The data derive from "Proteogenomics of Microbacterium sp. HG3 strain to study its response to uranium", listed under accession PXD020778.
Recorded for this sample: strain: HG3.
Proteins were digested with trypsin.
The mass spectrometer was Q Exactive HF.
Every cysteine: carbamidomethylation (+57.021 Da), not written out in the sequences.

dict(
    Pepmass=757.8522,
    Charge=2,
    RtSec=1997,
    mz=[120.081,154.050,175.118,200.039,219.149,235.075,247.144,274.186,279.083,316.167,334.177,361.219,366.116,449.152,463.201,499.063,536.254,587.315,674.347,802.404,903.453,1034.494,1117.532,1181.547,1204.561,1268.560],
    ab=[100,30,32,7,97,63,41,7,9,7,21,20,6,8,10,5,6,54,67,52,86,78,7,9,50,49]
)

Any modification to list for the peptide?
Yep: oxidation on M4.

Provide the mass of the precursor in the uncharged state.
Result 1513.690 Da; calc: (m/z − 1.00728) × 2.

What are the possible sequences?
FVSM(+15.99)MTQSPESVR, confident

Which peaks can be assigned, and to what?
  120.081 immonium F
  175.118 y1
  219.149 a2
  235.075 int SM(+15.99)
  247.144 b2
  274.186 y2
  279.083 int M(+15.99)M
  316.167 b3-18
  334.177 b3
  361.219 y3
  366.116 int SM(+15.99)M
  463.201 b4-18
  587.315 y5
  674.347 y6
  802.404 y7
  903.453 y8
  1034.494 y9
  1117.532 y10-64
  1204.561 y11-64
  1268.560 y11

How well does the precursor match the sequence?
Using the theoretical m/z of 757.8525, one obtains an error of -0.4 ppm.

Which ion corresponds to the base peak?
m/z 120.081, ion immonium F, the immonium ion of phenylalanine.

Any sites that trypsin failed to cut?
No.